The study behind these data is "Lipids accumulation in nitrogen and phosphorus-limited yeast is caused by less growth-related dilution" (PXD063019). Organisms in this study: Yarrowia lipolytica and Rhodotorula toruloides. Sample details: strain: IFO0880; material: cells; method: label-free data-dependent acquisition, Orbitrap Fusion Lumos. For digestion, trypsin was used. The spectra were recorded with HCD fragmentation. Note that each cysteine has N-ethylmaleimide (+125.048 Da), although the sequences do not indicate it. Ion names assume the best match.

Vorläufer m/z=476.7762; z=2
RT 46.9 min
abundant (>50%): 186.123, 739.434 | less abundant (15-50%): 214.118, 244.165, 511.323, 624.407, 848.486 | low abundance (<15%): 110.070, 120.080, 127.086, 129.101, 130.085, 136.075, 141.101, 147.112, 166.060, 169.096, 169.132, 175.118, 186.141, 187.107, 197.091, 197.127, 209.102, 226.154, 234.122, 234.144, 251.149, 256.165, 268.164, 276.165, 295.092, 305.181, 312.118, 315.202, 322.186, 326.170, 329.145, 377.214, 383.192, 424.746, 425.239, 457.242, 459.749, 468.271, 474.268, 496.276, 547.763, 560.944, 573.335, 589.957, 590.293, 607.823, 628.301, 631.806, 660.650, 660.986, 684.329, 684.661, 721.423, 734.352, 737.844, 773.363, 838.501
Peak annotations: 147.112: y(1), 244.165: y(2), 315.202: y(3), 511.323: y(5), 256.165: y(5)^2, 624.407: y(6), 739.434: y(7), 838.501: y(8), 214.118: b(2), 329.145: b(3), 129.101: y(1)-H2O, 130.085: y(1)-NH3, 226.154: y(2)-H2O, 721.423: y(7)-H2O, 197.091: b(2)-NH3, 312.118: b(3)-NH3, 186.123: a(2), 141.101: internal AP-CO, 169.096: internal AP, 169.132: internal PV-CO, 197.127: internal PV, 268.164: internal PVA, 326.170: internal DLP, 425.239: internal VDLP
Possible peptides:
* NVDLPVAPK (0.99)
Mods: none; Calculated monoisotopic mass: 951.5389 Da; Precursor error: -1.1 ppm; Intensity explained: 68%; Cleavages seen: 7 of 8; From protein: FGENESH: predicted gene_2.465 protein (FGENESH: predicted gene_2.465, A0A0K3CA79); Taxon: Rhodotorula toruloides; Precursor neutral mass: 951.538 Da; Order not fixed by the main ion series: P5-V6